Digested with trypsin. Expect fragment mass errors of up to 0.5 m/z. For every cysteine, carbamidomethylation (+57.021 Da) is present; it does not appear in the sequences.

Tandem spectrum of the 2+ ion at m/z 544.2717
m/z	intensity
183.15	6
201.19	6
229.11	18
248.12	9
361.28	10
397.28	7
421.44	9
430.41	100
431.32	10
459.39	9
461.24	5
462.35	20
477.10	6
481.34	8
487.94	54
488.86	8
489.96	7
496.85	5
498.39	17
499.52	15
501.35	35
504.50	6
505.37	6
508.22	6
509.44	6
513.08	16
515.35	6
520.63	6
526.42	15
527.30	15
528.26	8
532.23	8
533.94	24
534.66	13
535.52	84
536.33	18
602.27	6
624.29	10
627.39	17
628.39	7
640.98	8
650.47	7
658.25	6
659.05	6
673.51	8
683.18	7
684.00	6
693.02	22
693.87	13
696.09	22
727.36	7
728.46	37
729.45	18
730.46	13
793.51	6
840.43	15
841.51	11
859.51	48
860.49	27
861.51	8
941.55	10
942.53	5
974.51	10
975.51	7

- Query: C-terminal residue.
  K, lysine.

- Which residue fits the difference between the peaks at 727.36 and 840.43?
  gap=113.07; residue=leucine or isoleucine (L/I); residue mass=113.08

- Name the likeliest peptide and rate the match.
  LDMTEHITK - 99%

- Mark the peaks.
  a2 201.19
b2 229.11
y2 248.12
y3 361.28
y7++ 430.41
b4 461.24
y4-NH3 481.34
y8++ 487.94
y4 498.39
precursor-H2O++ 535.52
y5 627.39
y5 iso1 628.39
b6 727.36
y6 728.46
y6 iso1 729.45
b7 840.43
y7 859.51
y7 iso1 860.49
b8 941.55
b8 iso1 942.53
y8 974.51
y8 iso1 975.51

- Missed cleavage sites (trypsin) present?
  Zero.

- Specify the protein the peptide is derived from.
  Porphobilinogen deaminase, chloroplastic (CHLRE_16g663900v5, A8JFB1), residues 218 to 226.

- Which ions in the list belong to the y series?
  y2, y3, y4, y5, y6, y7 and y8.

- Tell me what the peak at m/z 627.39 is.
  The signal at m/z 627.39 is annotated y5: the last 5 residues (EHITK), charge 1+.